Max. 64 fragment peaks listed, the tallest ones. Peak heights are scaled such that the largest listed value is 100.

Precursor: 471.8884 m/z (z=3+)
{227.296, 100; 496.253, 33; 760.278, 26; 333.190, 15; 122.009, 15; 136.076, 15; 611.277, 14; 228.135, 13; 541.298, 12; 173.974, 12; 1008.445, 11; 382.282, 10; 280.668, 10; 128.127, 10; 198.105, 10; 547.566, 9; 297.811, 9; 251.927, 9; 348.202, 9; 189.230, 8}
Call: QVLEALC[Methylthio]DYASR
Certainty: 99%
Modifications: methylthio (MMTS) blocking on C7; Theoretical neutral mass: 1412.6428 Da; Mass error: +0.4 ppm; Cleavages seen: 6 of 11; Precursor neutral mass: 1412.643 Da; Stretches of unproven order: Q1-V2, L3-A5, A10-R12
Fragment assignments: y4 (496.253) | y6 (760.278) | y3 (333.190) | immonium Y (136.076) | y5 (611.277) | b2 (228.135) | b5 (541.298)

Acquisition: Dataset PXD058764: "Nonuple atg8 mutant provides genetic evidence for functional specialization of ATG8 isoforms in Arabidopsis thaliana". The sample was sourced from Arabidopsis thaliana. Cleavage enzyme: trypsin. Acquired on Orbitrap Exploris 480 with HCD.